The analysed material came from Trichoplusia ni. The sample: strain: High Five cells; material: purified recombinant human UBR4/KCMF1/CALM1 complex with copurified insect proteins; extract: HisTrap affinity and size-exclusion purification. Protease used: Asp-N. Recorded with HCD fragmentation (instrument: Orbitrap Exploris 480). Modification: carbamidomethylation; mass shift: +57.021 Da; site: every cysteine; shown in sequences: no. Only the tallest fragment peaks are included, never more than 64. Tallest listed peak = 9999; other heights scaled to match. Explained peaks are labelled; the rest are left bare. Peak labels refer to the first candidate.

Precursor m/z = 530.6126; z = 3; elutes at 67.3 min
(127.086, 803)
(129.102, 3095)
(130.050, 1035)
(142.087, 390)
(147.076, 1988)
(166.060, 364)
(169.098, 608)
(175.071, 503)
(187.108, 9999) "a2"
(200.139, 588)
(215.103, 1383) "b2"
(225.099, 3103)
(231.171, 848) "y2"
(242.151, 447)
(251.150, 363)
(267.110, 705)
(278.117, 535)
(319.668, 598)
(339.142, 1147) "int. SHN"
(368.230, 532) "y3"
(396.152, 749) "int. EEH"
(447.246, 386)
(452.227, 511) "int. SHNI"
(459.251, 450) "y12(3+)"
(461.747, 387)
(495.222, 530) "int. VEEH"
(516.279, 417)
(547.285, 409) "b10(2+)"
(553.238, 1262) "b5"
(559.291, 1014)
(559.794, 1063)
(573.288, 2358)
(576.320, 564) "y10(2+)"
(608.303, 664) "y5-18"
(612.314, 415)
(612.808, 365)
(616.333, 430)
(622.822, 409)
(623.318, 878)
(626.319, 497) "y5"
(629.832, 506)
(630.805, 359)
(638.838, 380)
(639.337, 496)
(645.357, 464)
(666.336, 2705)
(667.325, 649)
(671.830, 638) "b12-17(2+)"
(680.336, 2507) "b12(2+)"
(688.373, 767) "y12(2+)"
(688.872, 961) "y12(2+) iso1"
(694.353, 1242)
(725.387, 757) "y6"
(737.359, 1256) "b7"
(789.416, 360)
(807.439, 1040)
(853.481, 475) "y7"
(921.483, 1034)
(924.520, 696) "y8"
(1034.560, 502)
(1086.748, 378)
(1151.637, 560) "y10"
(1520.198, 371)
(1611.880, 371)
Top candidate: DVSHNIAKVEEHIV, 0.99
Calculated mass: 1588.8209 Da
Precursor error: -3.1 ppm
Bonds covered: 10 of 13
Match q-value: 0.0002
Taxon: Trichoplusia ni
Observed mass: 1588.816 Da